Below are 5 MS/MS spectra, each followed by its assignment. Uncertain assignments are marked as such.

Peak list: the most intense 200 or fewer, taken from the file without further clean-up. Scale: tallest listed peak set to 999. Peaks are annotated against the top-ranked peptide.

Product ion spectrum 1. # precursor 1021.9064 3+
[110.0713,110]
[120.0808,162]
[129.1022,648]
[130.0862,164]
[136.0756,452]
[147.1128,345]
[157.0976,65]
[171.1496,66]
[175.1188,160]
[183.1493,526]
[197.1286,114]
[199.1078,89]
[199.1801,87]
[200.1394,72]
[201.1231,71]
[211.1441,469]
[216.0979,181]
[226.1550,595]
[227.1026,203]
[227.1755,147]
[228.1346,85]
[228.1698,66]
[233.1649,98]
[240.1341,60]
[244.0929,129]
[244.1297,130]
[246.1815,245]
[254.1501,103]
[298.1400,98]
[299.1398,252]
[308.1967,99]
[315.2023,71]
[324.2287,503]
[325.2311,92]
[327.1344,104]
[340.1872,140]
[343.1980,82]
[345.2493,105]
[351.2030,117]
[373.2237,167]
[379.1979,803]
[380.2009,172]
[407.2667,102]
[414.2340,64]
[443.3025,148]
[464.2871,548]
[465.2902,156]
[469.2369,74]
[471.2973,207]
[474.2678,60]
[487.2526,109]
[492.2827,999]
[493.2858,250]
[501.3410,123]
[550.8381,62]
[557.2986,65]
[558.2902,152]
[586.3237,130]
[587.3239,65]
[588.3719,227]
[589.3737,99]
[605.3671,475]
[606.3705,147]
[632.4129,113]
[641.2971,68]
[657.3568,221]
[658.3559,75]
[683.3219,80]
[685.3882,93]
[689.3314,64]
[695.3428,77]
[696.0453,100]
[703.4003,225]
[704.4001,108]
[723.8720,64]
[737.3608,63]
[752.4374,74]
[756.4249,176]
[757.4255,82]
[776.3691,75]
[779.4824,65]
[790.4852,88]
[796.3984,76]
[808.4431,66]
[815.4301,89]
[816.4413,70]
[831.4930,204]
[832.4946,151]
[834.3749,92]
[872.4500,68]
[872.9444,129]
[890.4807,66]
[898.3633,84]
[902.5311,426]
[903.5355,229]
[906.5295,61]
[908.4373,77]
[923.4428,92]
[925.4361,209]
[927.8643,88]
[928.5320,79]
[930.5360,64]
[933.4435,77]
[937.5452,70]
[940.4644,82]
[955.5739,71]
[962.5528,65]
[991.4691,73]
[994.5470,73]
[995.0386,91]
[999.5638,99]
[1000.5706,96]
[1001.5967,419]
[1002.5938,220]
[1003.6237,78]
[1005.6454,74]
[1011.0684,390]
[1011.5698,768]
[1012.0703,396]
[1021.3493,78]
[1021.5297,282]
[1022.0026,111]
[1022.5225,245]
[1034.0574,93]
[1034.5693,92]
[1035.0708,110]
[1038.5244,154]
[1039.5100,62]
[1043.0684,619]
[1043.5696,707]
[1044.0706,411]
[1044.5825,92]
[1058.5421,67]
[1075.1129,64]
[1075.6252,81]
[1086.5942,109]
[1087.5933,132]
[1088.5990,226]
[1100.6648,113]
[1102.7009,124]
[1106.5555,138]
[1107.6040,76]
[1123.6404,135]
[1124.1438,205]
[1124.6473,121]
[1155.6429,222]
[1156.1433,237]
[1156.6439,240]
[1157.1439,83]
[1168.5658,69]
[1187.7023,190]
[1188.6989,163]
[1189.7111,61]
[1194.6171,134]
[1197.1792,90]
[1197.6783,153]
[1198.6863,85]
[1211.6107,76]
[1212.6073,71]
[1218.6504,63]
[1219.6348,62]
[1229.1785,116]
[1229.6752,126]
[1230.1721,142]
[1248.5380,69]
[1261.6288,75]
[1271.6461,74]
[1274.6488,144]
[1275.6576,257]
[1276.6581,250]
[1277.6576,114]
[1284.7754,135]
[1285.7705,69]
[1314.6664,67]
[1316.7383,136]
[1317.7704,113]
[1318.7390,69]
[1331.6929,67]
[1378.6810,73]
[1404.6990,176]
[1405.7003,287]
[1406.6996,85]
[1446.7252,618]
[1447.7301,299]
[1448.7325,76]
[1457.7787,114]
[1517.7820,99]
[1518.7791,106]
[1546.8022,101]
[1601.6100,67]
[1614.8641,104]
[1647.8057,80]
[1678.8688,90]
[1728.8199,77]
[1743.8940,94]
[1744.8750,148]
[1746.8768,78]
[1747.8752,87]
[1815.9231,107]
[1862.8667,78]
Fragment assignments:
  147.11 y1
  246.18 y2
  345.25 y3
  501.34 y5
  588.37 y6
  703.40 y7
  831.49 y8
  902.53 y9
  1001.60 y10
  1100.66 y11
  550.84 y11(2+)
  1187.70 y12
  1316.74 y13
  1678.87 y17
  994.55 y20(2+)
  1043.07 y21(2+)
  1155.64 y23(2+)
  1229.18 y24(2+)
  379.20 b4
  492.28 b5
  605.37 b6
  752.44 b7
  1284.78 b12
  129.10 y1-H2O
  130.09 y1-NH3
  228.17 y2-H2O
  685.39 y7-H2O
  343.20 y7-H2O(2+)
  723.87 y14-NH3(2+)
  1614.86 y17-CH4SO
  962.55 y20-CH4SO(2+)
  1011.07 y21-CH4SO(2+)
  1034.06 y21-H2O(2+)
  1123.64 y23-CH4SO(2+)
  1197.18 y24-CH4SO(2+)
  474.27 b5-H2O
  1107.60 b22-NH3(2+)
  254.15 a3
  351.20 a4
  464.29 a5
  216.10 int GTG
  244.13 int SGV
  308.20 int PPI
  324.23 int PLL
  373.22 int FPK
  407.27 int PPIV
  414.23 int VAKD
  471.30 int PLLF
  632.41 int PKPPIV
  120.08 Imm-F
  325.23 int PLL isotope
  380.20 b4 isotope
  465.29 a5 isotope
  493.29 b5 isotope
  589.37 y6 isotope
  606.37 b6 isotope
  704.40 y7 isotope
  832.49 y8 isotope
  903.54 y9 isotope
  995.04 y20(2+) isotope
  1002.59 y10 isotope
  1011.57 y21-CH4SO(2+) isotope
  1012.07 y21-CH4SO(2+) 2nd isotope
  1034.57 y21-H2O(2+) isotope
  1035.07 y21-H2O(2+) 2nd isotope
  1043.57 y21(2+) isotope
  1044.07 y21(2+) 2nd isotope
  1044.58 y21(2+) 3rd isotope
  1124.14 y23-CH4SO(2+) isotope
  1124.65 y23-CH4SO(2+) 2nd isotope
  1156.14 y23(2+) isotope
  1156.64 y23(2+) 2nd isotope
  1157.14 y23(2+) 3rd isotope
  1188.70 y12 isotope
  1189.71 y12 2nd isotope
  1197.68 y24-CH4SO(2+) isotope
  1229.68 y24(2+) isotope
  1230.17 y24(2+) 2nd isotope
  1285.77 b12 isotope
Putative IDs:
#1 [-17.0265]-QAVPLLFPKPPIVGTGM[+15.9949]ESVVAKDSGVVVK via the M+2 peak, 99%
Formula: C141H233N33O40S
Monoisotopic mass: 3060.6933 Da
Observed mass: 3062.697 Da (M+2 peak)

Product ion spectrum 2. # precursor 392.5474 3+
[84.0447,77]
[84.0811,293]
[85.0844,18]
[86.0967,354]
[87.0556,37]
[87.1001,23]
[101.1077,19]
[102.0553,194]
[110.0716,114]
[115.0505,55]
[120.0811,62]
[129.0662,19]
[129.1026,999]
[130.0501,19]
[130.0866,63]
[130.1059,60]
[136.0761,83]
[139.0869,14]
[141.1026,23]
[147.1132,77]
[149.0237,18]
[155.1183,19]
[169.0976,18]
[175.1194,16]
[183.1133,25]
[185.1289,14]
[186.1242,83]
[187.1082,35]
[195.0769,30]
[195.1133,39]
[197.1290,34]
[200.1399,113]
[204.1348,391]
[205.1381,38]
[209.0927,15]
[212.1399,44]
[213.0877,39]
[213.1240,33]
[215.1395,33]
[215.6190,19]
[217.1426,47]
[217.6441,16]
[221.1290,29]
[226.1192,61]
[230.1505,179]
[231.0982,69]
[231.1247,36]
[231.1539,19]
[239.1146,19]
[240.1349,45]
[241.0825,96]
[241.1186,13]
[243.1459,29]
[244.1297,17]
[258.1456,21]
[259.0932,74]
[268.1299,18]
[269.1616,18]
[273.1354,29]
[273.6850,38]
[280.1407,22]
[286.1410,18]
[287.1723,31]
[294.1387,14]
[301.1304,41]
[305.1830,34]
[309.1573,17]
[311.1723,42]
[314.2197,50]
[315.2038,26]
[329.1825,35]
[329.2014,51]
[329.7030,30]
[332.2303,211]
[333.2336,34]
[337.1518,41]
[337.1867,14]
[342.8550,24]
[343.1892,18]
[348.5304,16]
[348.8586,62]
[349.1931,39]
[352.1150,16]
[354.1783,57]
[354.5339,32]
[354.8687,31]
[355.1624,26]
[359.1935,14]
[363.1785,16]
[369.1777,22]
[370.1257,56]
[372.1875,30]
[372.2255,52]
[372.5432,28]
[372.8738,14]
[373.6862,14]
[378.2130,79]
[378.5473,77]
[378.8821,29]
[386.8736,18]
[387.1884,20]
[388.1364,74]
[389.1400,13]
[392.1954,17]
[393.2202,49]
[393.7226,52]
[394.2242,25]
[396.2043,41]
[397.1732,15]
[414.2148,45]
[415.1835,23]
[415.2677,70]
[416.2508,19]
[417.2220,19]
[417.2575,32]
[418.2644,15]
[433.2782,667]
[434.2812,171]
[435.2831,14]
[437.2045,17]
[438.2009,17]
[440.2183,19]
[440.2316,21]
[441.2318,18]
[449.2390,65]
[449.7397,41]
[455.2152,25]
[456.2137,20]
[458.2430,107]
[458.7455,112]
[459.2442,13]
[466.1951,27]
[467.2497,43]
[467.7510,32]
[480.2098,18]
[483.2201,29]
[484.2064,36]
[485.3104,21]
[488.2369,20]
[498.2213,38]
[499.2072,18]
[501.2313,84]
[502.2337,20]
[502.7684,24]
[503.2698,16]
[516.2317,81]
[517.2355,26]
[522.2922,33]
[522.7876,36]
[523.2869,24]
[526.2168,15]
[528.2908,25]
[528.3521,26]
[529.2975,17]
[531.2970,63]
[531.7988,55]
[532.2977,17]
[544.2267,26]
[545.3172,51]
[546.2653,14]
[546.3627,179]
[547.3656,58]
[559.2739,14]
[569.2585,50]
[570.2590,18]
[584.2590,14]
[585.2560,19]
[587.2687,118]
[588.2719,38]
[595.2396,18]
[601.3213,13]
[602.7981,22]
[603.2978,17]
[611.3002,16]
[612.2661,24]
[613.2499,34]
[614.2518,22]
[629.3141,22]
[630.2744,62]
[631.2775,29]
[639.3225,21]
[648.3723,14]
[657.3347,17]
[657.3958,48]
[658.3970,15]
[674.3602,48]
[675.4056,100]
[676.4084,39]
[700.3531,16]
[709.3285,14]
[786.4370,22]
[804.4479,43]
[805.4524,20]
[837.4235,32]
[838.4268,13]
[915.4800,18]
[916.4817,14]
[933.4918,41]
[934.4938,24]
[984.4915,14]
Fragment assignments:
  147.11 y1
  204.13 y2
  332.23 y3
  433.28 y4
  217.14 y4(2+)
  546.36 y5
  273.69 y5(2+)
  675.41 y6
  804.45 y7
  933.49 y8
  467.25 y8(2+)
  531.30 y9(2+)
  354.53 y9(3+)
  129.10 y1-H2O
  130.09 y1-NH3
  186.12 y2-H2O
  187.11 y2-NH3
  314.22 y3-H2O
  315.20 y3-NH3
  415.27 y4-H2O
  416.25 y4-NH3
  528.35 y5-H2O
  657.40 y6-H2O
  329.20 y6-H2O(2+)
  786.44 y7-H2O
  915.48 y8-H2O
  458.24 y8-H2O(2+)
  522.29 y9-H2O(2+)
  522.79 y9-NH3(2+)
  269.16 int TKG-H2O
  287.17 int TKG
  369.18 int KEE-H2O
  370.13 int EEE-H2O
  387.19 int KEE
  388.14 int EEE
  516.23 int KEEE
  84.04 Imm-E-H2O
  84.08 Imm-K-NH3
  86.10 Imm-L/I
  101.11 Imm-K
  102.06 Imm-E
  85.08 Imm-K-NH3 isotope
  87.10 Imm-L/I isotope
  130.11 y1-H2O isotope
  205.14 y2 isotope
  217.64 y4(2+) isotope
  329.70 y6-H2O(2+) isotope
  333.23 y3 isotope
  354.87 y9(3+) isotope
  389.14 int EEE isotope
  434.28 y4 isotope
  435.28 y4 2nd isotope
  458.75 y8-H2O(2+) isotope
  459.24 y8-H2O(2+) 2nd isotope
  467.75 y8(2+) isotope
  517.24 int KEEE isotope
  523.29 y9-NH3(2+) isotope
  531.80 y9(2+) isotope
  532.30 y9(2+) 2nd isotope
  547.37 y5 isotope
  658.40 y6-H2O isotope
  676.41 y6 isotope
  805.45 y7 isotope
  916.48 y8-H2O isotope
  934.49 y8 isotope
Putative IDs:
#1 [+42.0106]-AKEEEITKGK via the M+1 peak, 90%
Formula: C50H87N13O19
Monoisotopic mass: 1173.6241 Da
Observed mass: 1174.620 Da (M+1 peak)

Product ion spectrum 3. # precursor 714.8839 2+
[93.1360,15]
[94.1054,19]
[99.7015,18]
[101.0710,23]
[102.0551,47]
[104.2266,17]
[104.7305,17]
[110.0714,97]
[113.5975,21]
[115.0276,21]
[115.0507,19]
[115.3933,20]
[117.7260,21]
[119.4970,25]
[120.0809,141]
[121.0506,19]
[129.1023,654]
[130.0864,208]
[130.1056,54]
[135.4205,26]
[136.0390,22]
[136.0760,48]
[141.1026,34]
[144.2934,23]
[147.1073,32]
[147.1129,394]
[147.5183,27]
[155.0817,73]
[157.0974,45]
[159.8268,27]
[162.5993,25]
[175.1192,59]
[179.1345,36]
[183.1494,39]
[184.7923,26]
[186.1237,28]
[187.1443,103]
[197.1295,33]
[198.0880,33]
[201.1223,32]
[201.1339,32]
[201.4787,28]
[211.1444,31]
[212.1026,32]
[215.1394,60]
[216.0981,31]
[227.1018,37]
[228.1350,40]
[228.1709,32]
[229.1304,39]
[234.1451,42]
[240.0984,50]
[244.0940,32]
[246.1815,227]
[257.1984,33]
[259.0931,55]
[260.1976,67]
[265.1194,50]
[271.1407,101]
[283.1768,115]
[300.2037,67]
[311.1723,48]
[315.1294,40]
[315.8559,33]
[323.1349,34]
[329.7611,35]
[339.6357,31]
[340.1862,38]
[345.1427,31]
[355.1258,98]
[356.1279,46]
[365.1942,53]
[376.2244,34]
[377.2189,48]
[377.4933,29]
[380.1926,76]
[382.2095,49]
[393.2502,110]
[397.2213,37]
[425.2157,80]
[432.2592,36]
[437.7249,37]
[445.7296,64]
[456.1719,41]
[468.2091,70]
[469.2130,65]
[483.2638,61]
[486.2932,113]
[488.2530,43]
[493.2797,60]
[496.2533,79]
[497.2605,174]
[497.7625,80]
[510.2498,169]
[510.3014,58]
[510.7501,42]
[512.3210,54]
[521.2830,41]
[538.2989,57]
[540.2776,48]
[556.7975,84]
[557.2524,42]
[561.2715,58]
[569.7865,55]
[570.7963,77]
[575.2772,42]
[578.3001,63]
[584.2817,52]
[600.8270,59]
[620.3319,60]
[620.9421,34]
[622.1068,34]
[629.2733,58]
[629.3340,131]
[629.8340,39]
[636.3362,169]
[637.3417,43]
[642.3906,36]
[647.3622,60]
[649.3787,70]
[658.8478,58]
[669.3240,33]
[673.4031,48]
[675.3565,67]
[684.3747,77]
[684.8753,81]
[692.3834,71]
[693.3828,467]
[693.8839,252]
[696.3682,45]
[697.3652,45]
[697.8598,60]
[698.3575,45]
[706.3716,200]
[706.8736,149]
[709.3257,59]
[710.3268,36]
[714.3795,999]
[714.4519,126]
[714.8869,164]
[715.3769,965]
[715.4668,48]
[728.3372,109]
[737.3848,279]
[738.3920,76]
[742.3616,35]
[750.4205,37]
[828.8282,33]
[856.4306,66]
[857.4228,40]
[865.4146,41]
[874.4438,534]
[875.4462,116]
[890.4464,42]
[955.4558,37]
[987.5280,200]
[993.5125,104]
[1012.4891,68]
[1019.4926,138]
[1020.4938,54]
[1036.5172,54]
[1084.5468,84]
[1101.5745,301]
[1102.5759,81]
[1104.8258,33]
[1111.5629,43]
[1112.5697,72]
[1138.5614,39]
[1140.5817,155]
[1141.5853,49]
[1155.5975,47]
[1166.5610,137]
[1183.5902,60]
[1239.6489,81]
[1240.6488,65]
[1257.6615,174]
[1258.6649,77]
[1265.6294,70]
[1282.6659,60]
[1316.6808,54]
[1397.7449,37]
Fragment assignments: no assignments
Putative IDs: unassigned
Observed mass: 1427.753 Da

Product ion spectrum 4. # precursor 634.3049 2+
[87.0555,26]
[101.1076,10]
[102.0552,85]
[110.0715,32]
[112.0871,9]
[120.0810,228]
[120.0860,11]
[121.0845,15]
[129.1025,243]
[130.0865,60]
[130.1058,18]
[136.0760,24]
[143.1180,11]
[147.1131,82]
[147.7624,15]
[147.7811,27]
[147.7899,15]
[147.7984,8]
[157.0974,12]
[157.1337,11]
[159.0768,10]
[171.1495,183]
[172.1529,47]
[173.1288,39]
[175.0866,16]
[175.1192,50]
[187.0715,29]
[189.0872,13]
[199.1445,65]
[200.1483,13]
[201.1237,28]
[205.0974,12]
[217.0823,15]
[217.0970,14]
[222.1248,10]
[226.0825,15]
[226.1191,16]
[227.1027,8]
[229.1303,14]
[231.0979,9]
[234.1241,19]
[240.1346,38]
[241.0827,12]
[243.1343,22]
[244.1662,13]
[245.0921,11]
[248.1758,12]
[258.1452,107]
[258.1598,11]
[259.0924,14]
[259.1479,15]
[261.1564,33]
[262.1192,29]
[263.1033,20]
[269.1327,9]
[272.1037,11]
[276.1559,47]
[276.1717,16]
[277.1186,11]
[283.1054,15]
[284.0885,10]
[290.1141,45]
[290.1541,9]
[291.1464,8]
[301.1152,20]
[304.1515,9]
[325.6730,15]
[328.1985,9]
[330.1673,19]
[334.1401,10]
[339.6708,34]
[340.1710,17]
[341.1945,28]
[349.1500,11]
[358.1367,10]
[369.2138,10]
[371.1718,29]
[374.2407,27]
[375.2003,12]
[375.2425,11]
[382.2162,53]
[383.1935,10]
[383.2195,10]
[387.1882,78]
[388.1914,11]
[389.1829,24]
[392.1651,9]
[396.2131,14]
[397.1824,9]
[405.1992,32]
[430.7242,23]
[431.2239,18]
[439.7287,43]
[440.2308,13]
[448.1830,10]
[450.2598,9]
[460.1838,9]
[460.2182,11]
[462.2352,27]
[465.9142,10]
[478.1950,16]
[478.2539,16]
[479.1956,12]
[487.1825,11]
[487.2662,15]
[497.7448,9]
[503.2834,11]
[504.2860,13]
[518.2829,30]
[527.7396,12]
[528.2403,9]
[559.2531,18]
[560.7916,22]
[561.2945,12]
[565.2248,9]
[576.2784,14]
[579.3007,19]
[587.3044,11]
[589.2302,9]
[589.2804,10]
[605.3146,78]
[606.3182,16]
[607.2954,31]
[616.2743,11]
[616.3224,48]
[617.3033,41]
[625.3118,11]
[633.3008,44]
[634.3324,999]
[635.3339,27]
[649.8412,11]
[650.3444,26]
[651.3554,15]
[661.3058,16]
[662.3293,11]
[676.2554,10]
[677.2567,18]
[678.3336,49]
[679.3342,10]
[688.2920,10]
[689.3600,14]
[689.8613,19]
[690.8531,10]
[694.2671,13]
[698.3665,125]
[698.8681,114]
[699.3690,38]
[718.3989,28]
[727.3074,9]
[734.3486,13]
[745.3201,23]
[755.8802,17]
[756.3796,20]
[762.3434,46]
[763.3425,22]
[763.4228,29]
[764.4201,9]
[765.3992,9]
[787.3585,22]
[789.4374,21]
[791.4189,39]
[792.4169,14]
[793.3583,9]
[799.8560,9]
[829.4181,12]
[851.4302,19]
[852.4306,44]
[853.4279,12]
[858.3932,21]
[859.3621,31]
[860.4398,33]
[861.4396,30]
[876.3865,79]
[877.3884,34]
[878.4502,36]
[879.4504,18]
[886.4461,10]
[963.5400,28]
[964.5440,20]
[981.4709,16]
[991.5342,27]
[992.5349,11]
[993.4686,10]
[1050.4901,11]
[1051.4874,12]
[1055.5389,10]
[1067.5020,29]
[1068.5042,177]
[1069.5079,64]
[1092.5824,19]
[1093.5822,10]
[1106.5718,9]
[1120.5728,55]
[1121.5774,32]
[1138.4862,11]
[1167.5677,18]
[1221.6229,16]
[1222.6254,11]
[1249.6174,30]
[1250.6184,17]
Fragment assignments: no assignments
Putative IDs: unidentified
Observed mass: 1266.595 Da

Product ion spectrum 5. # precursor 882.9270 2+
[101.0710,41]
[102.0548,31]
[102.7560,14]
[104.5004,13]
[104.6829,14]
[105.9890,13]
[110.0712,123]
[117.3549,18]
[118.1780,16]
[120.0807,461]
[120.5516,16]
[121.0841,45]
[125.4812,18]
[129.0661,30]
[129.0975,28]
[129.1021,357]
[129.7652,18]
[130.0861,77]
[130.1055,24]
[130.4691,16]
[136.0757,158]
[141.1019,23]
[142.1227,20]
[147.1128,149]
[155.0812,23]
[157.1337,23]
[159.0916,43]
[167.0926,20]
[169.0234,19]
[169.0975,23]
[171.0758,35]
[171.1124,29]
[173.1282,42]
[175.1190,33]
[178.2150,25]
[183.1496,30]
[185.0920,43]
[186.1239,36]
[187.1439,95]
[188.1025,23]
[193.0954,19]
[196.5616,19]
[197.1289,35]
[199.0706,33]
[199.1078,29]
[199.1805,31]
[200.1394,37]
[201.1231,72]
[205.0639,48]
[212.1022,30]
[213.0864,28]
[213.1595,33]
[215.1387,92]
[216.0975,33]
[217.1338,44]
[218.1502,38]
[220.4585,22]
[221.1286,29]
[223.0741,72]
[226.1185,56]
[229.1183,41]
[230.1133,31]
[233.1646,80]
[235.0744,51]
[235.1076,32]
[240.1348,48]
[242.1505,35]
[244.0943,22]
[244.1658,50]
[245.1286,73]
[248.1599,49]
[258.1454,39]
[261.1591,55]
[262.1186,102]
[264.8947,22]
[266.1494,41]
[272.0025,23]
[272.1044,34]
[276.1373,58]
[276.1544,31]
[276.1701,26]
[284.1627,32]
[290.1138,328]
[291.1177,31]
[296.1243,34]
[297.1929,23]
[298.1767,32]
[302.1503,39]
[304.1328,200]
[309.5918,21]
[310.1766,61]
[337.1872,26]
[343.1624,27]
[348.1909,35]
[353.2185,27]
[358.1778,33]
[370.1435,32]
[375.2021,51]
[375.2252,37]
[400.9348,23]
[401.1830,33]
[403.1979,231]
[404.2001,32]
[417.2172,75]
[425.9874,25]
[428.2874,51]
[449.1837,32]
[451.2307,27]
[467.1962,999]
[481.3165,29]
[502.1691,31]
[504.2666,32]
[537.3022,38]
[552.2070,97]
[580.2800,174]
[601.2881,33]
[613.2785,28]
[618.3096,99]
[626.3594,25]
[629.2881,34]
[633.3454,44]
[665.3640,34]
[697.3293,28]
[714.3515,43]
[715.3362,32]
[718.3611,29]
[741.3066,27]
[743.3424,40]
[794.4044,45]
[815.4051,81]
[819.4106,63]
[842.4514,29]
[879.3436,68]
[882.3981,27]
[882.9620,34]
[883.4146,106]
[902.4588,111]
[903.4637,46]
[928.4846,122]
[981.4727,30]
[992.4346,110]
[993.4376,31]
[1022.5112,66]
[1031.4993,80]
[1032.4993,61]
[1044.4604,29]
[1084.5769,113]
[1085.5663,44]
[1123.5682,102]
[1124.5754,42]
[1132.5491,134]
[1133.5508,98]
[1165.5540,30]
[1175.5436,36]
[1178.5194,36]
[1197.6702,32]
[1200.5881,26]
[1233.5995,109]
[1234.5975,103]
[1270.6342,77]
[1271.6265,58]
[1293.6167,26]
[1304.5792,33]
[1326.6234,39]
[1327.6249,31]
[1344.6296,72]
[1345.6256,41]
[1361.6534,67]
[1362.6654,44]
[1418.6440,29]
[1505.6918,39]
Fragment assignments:
  147.11 y1
  310.18 y2
  537.30 y4
  665.36 y5
  794.40 y6
  1022.51 y8
  1123.57 y9
  1270.63 y10
  261.16 b2
  348.19 b3
  743.34 b6
  129.10 y1-H2O
  130.09 y1-NH3
  233.16 a2
  101.07 Imm-Q
  102.05 Imm-E
  120.08 Imm-F
  136.08 Imm-Y
  121.08 Imm-F isotope
  130.11 y1-H2O isotope
  1124.58 y9 isotope
  1271.63 y10 isotope
Putative IDs:
#1 LFSM[+15.9949]FTDLEQQVYK, 99%
Formula: C81H121N17O25S
Monoisotopic mass: 1763.8440 Da
Observed mass: 1763.839 Da

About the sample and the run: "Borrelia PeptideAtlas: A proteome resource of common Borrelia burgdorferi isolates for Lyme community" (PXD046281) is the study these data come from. Sample species: Borreliella burgdorferi. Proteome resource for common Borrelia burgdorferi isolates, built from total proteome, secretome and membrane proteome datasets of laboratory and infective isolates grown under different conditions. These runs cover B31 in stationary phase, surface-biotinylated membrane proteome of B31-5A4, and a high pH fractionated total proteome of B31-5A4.